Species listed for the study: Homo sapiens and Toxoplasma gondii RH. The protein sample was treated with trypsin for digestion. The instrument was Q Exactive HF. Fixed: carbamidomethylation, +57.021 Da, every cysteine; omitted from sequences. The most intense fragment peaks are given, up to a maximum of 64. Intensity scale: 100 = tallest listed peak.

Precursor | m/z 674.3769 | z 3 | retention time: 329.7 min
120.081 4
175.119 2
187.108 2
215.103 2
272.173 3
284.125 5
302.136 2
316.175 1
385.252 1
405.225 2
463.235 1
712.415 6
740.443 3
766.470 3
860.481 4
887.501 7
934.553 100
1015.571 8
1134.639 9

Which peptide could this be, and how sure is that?
HPVAPPLFFQFQNLIPR
Probability correct: 99%

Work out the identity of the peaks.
{"immonium F": 120.08, "y_1+": 175.12, "y_2+": 272.17, "b_3-H2O+": 316.18, "y_3+": 385.25, "b_4+": 405.23, "b_7+": 712.42, "y_6+": 740.44, "y_8+": 1015.57}

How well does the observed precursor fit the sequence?
Calculation gives m/z 674.3755, hence an error of +2.1 ppm.

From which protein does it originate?
Protein transport protein SEC31 (BN1205_014910, A0A125YQS3, Toxoplasma gondii), residues 1100 to 1116.

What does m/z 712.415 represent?
At m/z 712.415 the ion is b_7+, which denotes the first 7 residues (HPVAPPL), charge 1+.

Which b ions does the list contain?
b4 and b7.